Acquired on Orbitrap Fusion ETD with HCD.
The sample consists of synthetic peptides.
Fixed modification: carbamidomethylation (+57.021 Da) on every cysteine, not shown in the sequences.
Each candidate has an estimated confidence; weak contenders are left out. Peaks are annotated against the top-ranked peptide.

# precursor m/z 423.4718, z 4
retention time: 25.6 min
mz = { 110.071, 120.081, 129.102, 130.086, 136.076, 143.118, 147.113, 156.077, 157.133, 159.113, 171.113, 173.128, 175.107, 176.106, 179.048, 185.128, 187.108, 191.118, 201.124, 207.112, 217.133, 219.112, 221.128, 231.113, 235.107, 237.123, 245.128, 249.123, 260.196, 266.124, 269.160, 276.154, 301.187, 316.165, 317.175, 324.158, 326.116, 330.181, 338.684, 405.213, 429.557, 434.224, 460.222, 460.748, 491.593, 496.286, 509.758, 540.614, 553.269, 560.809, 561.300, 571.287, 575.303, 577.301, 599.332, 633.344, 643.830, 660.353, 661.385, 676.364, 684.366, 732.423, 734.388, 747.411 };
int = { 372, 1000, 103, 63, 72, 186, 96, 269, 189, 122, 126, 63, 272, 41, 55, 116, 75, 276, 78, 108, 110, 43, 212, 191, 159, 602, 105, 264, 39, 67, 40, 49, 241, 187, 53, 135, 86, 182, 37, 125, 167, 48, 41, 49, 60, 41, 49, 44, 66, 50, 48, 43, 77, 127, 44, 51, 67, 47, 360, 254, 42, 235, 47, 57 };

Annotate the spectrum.
110.071 -> immonium H; 120.081 -> immonium F; 156.077 -> y1; 191.118 -> a2; 219.112 -> b2; 269.160 -> y2; 317.175 -> y5^2; 405.213 -> b4; 429.557 -> y11^3; 491.593 -> y13^3; 496.286 -> y4; 540.614 -> y14^3; 575.303 -> y10^2; 633.344 -> y5; 643.830 -> y11^2; 684.366 -> y12-H2O^2; 734.388 -> y6

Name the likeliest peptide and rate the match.
AFSVHSNLTTHQVIH [99%]